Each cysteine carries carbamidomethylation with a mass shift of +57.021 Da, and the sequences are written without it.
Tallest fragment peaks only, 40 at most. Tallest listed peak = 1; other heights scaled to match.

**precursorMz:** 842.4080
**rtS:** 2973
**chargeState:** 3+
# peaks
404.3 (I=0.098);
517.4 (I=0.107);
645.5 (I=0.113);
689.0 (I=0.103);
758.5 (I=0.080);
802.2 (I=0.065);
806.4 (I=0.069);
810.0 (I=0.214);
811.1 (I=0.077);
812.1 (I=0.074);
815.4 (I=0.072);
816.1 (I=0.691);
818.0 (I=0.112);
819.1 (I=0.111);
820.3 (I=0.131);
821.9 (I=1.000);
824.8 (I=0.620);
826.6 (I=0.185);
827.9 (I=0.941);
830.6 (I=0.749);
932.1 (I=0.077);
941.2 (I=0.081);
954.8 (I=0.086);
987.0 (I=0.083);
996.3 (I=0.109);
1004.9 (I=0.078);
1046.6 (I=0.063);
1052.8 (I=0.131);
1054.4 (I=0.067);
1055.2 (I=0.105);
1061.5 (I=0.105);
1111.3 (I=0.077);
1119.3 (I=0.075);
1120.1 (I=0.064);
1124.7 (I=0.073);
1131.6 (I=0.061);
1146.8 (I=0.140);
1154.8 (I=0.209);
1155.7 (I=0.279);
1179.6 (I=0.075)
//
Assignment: SKAEAESLYQSKYEELQITAGR with an aluminium ion in place of three protons (+23.958 Da) (unlocalised), probability 40% / other, probability 60%
Annotation:
404.3,y4
517.4,y5
645.5,y6
689.0,y12-18^2
758.5,y7
820.3,b14^2
932.1,b16-18^2
941.2,b16^2
996.3,b17-18^2
1004.9,b17^2
1046.6,y18-18^2
1052.8,b18-18^2
1061.5,b18^2
1111.3,y19-18^2
1131.6,b10
1146.8,y20-18^2
1155.7,y20^2
1179.6,y10

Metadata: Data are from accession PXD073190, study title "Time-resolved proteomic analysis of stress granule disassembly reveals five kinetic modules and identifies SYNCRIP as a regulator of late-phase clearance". Taxon: Homo sapiens. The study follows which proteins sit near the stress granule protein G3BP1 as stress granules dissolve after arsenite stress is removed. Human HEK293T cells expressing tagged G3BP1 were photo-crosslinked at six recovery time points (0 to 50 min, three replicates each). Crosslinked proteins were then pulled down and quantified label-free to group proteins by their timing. Sample details: strain: HEK293T; material: stress granule cores (cells); genotype: Halo-FLAG-G3BP1 expression; treatment: sodium arsenite stress then recovery, VL1 UV crosslinking; dose: 300 µM arsenite, 30 min; extract: anti-FLAG immunoprecipitation of G3BP1-proximal proteins. Proteins were cut into peptides with trypsin. Fragmentation by CID; spectra measured on LTQ Orbitrap. Fragment masses are of low resolution, good to about 0.5 m/z.